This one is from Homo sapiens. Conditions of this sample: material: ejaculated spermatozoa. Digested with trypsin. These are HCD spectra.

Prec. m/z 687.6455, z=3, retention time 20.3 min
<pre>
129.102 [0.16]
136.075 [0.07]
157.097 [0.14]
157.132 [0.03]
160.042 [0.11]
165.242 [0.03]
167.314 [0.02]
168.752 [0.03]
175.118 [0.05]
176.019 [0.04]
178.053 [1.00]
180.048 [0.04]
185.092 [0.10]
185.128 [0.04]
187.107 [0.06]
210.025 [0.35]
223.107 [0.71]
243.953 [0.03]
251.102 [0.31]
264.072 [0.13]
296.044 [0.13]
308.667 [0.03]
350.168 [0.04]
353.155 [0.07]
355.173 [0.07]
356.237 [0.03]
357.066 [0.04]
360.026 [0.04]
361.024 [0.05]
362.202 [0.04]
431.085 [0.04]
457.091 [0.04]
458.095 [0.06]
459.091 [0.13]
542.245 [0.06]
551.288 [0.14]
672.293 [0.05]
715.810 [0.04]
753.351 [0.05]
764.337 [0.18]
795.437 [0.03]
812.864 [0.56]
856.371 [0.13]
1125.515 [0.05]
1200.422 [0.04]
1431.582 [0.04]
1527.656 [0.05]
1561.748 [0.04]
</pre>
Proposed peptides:
#1 SYVSPPSSMEDKSDVGYGR (prob. 99%)
Modifications: none
Chemical formula: C87H133N23O33S
Intensity explained: 51%
Bond coverage: 10 of 18
From protein: Armadillo repeat-containing protein 3 (ARMC3, Q5W041)
Protein positions: 608-626
Taxon: Homo sapiens
Precursor neutral mass: 2059.915 Da
Residues whose order the peaks leave open: S1-Y2, S8-M9, E10-K12, S13-D14, V15-G18
Ions assigned: int. VG-CO (129.102) | Y immonium (136.075) | int. VG (157.097) | y(1) (175.118) | int. SP (185.092) | int. VS (187.107) | a(2) (223.107) | b(2) (251.102) | b(3) (350.168) | y(5) (551.288) | y(12)++ (672.293) | y(13)++ (715.810) | y(7) (753.351) | y(14)++ (764.337) | y(15)++ (812.864) | y(16)++ (856.371) | y(10) (1125.515) | y(14) (1527.656)